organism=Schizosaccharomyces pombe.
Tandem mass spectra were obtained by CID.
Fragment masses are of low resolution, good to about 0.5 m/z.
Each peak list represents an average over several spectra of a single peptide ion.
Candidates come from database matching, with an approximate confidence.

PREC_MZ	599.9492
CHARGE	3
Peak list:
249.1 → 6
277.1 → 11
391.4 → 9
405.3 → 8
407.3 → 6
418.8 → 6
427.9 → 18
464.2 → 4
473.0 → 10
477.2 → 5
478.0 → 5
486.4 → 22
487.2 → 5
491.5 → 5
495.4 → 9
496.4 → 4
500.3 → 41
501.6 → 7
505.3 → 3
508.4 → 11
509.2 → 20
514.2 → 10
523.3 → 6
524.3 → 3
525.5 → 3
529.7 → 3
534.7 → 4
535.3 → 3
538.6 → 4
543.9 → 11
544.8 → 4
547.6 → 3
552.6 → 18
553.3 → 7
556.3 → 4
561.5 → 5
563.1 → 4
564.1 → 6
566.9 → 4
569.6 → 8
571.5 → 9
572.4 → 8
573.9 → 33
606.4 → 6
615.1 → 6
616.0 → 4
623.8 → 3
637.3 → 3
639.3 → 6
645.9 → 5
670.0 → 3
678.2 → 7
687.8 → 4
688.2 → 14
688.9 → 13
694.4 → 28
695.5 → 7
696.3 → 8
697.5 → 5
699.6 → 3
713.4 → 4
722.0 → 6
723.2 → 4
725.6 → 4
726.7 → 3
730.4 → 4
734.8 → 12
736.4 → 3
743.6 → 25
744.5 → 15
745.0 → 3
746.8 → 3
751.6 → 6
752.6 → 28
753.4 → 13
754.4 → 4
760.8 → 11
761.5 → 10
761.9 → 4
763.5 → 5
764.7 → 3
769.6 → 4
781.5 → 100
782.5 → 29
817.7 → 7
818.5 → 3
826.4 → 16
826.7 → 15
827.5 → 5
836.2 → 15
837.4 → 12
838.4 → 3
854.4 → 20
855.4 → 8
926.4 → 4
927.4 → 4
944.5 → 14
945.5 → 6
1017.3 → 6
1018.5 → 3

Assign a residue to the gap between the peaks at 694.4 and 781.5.
Delta = 87.1; match: serine (S) (residue mass 87.0).

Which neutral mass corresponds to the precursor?
1796.826 Da, the result of (m/z minus 1.00728) times 3.

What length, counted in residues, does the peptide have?
A total of 15 residues.

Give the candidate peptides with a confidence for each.
FEQFSNTYSDATFIK
Confidence: high, 99%

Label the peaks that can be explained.
277.1 -> b2, 391.4 -> y7 2+, 405.3 -> b3, 407.3 -> y3, 427.9 -> b7 2+, 473.0 -> y8 2+, 500.3 -> b8-H2O 2+, 508.4 -> y4, 509.2 -> b8 2+, 523.3 -> y9 2+, 535.3 -> b4-NH3, 543.9 -> b9-H2O 2+, 571.5 -> y10-H2O 2+, 639.3 -> b5, 694.4 -> y6, 695.5 -> y6 isotope, 696.3 -> b12 2+, 752.6 -> y13-H2O 2+, 761.5 -> y13 2+, 781.5 -> y7, 782.5 -> y7 isotope, 826.7 -> b14 2+, 854.4 -> b7, 855.4 -> b7 isotope, 944.5 -> y8, 945.5 -> y8 isotope

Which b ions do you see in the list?
b2, b3, b5, b7, b8, b12 and b14.

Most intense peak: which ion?
m/z 781.5 = y7; the last 7 residues (SDATFIK), charge 1+.

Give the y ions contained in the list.
y3, y4, y6, y7, y8, y9 and y13.

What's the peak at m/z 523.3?
m/z 523.3 is y9 2+: the last 9 residues (TYSDATFIK), charge 2+.